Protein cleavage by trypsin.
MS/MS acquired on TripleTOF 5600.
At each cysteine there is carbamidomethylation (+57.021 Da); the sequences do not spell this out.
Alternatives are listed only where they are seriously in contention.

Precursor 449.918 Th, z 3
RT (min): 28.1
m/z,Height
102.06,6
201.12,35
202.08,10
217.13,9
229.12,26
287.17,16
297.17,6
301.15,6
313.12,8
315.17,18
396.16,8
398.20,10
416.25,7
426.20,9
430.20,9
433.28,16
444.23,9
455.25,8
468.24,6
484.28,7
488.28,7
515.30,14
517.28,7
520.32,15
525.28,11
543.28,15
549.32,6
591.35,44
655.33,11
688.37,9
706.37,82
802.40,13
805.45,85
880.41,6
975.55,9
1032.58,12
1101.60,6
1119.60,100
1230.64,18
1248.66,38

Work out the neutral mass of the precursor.
It is 1346.732 Da, since (m/z − 1.00728) × 3 gives that value.

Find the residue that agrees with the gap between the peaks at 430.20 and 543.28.
Gap 113.08: leucine or isoleucine (L/I), residue mass 113.08.

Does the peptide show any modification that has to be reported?
No, nothing to report.

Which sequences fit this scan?
- VESGGLVDASTGKK (secure, 99%)

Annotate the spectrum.
102.06: E immonium
201.12: a2
202.08: internal SGG
229.12: b2
287.17: y6-18^2+
315.17: internal SGGL
416.25: y4-17
430.20: b5
433.28: y4
444.23: p-17^3+
488.28: y10^2+
520.32: y5
525.28: b6-18
543.28: b6
591.35: y6
688.37: y7-18
706.37: y7
805.45: y8
975.55: y10
1032.58: y11
1101.60: y12-18
1119.60: y12
1230.64: y13-18
1248.66: y13

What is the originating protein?
Chaperone protein ClpB1 (CLPB1, P42730), residues 859 to 872.

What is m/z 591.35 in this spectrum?
The signal at m/z 591.35 is annotated y6: the last 6 residues (ASTGKK), charge 1+.

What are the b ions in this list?
b2, b5 and b6.

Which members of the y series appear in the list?
y4, y5, y6, y7, y8, y10, y11, y12 and y13.